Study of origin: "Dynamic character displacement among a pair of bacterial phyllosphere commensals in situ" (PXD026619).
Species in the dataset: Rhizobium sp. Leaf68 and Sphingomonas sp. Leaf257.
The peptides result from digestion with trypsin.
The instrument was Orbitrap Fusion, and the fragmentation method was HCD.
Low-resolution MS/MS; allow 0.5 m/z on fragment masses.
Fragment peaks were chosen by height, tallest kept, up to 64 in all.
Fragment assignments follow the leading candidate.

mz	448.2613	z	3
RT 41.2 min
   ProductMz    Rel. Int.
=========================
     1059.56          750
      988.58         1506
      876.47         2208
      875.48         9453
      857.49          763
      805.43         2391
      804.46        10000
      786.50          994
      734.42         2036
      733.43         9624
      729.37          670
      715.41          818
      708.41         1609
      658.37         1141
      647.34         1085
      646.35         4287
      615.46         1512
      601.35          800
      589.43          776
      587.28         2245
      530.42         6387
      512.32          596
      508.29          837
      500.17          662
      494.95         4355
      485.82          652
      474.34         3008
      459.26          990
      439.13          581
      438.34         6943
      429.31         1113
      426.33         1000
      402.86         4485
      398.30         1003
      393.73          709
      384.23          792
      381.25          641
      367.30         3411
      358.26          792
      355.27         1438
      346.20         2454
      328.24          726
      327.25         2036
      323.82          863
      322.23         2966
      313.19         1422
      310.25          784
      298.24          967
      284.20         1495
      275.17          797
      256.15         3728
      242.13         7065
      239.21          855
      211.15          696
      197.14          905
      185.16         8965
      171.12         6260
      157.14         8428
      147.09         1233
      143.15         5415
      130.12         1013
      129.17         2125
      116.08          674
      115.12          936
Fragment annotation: 147.09 [y(1) +K]; 275.17 [y(3) +GA]; 346.20 [y(4) +A]; 474.34 [y(5) +K]; 589.43 [y(6) +D]; 646.35 [y(7) +G]; 323.82 [y(7)++]; 733.43 [y(8) +S]; 367.30 [y(8)++]; 804.46 [y(9) +A]; 402.86 [y(9)++]; 875.48 [y(10) +A]; 438.34 [y(10)++]; 988.58 [y(11) +L]; 494.95 [y(11)++]; 1059.56 [y(12) +A]; 530.42 [y(12)++]; 587.28 [y(13)++ +I]; 615.46 [y(14)++ +G]; 171.12 [b(2) +LG]; 284.20 [b(3) +I]; 355.27 [b(4) +A]; 129.17 [y(1)-H2O]; 715.41 [y(8)-H2O]; 358.26 [y(8)-H2O++]; 393.73 [y(9)-H2O++]; 857.49 [y(10)-H2O]; 429.31 [y(10)-H2O++]; 485.82 [y(11)-H2O++]; 426.33 [b(10)-H2O++]; 143.15 [a(2)]; 256.15 [a(3)]; 327.25 [a(4)]; 647.34 [y(7) iso1]; 734.42 [y(8) iso1]; 805.43 [y(9) iso1]; 876.47 [y(10) iso1]
Interpretation: LGIALAASGDKAGAK
Assignment confidence: almost certain
Modified residues: none; Calculated mass: 1341.7616 Da; Error: +0.3 ppm; Backbone bonds with an ion: 13 of 14; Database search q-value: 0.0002; Neutral mass: 1341.762 Da; Residues the ladder does not order: G13-A14